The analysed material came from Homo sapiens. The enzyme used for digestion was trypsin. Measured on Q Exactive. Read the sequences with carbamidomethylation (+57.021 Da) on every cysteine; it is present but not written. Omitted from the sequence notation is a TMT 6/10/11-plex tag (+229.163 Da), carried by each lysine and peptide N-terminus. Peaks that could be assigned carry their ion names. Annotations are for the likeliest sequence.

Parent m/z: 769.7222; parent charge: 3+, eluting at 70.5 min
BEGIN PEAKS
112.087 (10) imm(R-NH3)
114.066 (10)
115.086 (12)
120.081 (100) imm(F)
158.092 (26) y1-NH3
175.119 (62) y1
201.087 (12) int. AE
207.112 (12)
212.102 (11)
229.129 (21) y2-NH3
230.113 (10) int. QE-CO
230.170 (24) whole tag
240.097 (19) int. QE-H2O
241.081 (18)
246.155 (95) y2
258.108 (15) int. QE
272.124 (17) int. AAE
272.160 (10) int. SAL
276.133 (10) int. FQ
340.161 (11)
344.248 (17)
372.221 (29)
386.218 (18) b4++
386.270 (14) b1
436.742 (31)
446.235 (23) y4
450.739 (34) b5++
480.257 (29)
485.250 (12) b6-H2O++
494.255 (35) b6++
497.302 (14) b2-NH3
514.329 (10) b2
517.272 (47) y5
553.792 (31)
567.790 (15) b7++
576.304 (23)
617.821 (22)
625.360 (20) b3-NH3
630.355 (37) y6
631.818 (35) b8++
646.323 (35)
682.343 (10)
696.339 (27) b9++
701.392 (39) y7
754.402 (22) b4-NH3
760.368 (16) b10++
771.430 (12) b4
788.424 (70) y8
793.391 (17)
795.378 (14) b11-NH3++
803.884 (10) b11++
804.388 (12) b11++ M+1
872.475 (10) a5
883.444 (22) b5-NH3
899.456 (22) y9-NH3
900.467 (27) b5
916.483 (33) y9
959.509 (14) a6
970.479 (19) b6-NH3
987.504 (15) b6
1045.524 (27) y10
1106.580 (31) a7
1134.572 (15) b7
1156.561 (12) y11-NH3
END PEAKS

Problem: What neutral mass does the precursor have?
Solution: In daltons, 2306.145, from (m/z − 1.00728) × 3.

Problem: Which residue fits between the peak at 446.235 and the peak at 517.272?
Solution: The residue mass of alanine (A) is 71.037, which matches the gap of 71.037.

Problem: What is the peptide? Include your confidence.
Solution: RQQEESFQEQSALAAEAR
Certainty: 0.99

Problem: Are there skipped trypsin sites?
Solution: 1 altogether: after R1.

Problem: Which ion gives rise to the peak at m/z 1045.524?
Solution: The identity of the m/z 1045.524 peak is y10: the last 10 residues (EQSALAAEAR), charge 1+.